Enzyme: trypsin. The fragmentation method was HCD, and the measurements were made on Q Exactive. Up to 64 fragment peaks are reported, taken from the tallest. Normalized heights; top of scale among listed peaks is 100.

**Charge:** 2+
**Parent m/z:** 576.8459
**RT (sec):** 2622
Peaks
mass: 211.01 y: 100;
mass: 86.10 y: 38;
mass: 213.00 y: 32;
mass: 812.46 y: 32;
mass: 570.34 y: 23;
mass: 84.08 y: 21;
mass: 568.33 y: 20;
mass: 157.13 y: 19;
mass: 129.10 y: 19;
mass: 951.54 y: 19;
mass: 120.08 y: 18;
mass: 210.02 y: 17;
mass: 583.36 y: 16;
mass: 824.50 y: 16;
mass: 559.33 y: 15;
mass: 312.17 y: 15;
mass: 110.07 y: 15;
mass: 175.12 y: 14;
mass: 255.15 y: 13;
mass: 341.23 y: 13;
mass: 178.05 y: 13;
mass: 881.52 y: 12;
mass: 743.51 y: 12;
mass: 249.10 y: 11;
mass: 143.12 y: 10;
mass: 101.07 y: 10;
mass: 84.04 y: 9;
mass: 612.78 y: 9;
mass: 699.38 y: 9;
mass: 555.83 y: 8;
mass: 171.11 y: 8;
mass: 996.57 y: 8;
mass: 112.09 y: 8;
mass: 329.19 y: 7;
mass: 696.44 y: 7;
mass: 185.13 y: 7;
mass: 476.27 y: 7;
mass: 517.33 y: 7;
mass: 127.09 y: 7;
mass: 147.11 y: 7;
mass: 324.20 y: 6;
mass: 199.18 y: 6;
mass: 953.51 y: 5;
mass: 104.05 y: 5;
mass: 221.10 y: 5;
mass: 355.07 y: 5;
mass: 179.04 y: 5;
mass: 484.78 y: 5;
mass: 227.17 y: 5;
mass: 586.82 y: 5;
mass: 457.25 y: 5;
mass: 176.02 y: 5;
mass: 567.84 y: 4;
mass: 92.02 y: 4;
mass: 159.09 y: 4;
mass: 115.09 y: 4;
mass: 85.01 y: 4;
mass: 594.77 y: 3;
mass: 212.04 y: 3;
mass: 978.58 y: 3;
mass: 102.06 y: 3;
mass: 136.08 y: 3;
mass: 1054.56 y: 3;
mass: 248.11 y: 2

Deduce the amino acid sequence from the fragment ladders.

A precursor at m/z 576.8459 with charge 2+ means a neutral mass of 1151.677 Da.

y series | from C-terminus | start H2O + H+ (19.018):
y1 175.12: +156.10 = R
y3 329.19: +154.07 = a gap consistent with G + P
y4 457.25: +128.06 = Q
y5 570.34: +113.09 = L/I
y6 699.38: +129.04 = E
y7 812.46: +113.08 = L/I
Subtracting the last y ion from MH+: 340.22 = a stretch of undetermined residues

b series, read from the N-terminus, starting from a proton (1.007):
b2 185.13: +184.12 = a gap consistent with A + L/I
b3 341.23: +156.10 = R
b5 583.36: +242.13 = a gap consistent with E + L/I, or K + N
b6 696.44: +113.08 = L/I
b7 824.50: +128.06 = Q
b8 881.52: +57.02 = G
End of the b ladder to MH+ - H2O: 253.15 = a gap consistent with P + R

b 881.52 plus y 175.12 differs from the neutral mass plus two protons by 97.05 = P

Partial sequence: {184.12}RLELQGPR. Any L could be I.

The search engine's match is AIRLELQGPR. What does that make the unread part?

184.12 Da is AI, whose residues add up to 184.121.
The whole peptide comes to 1151.677 Da, against 1151.677 measured.

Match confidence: 99%
Peak labels: 84.04 is imm E-H2O | 86.10 is imm L/I | 101.07 is imm Q | 102.06 is imm E | 112.09 is imm R-NH3 | 157.13 is a2 | 175.12 is y1 | 185.13 is b2 | 255.15 is y2-NH3 | 312.17 is y3-NH3 | 324.20 is b3-NH3 | 329.19 is y3 | 341.23 is b3 | 457.25 is y4 | 476.27 is y8-NH3++ | 484.78 is y8++ | 567.84 is parent-H2O++ | 568.33 is parent-NH3++ | 570.34 is y5 | 583.36 is b5 | 696.44 is b6 | 699.38 is y6 | 812.46 is y7 | 824.50 is b7 | 881.52 is b8 | 951.54 is y8-NH3